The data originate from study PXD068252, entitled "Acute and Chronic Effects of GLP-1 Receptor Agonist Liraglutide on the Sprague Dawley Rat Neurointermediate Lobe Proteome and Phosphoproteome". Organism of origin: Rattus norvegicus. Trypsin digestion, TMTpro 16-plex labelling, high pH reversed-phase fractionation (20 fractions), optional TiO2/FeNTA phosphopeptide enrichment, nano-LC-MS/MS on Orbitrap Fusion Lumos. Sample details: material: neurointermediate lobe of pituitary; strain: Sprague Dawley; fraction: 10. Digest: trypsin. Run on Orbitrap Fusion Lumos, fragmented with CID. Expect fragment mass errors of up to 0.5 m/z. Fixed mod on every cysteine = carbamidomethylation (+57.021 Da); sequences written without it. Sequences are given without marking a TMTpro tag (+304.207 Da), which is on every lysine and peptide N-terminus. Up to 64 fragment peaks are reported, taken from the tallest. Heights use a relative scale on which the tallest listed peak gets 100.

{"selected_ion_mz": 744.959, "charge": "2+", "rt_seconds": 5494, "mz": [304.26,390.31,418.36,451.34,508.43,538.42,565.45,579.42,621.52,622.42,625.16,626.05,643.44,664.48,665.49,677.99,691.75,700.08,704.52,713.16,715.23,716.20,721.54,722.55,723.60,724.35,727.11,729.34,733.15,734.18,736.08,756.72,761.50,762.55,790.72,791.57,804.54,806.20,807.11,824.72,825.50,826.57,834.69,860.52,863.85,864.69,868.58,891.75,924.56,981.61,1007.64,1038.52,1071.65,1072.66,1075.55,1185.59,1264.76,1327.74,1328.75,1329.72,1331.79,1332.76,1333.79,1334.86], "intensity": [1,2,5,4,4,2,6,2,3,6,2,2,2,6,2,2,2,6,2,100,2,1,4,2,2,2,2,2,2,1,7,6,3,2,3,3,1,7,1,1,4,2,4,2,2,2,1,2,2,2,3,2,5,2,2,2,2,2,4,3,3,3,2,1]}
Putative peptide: LFVGM[+15.9949]LGK, 99%
Modifications: oxidation on M5
Fragment ions: 736.08 is precursor-H2O++; 565.45 is b2; 664.48 is b3; 418.36 is b1; 1071.65 is y7; 825.50 is y5; 451.34 is y1; 508.43 is y2; 721.54 is b4; 621.52 is y3; 924.56 is y6; 981.61 is b6; 826.57 is y5 iso1; 665.49 is b3 iso1; 722.55 is b4 iso1; 1072.66 is y7 iso1; 868.58 is b5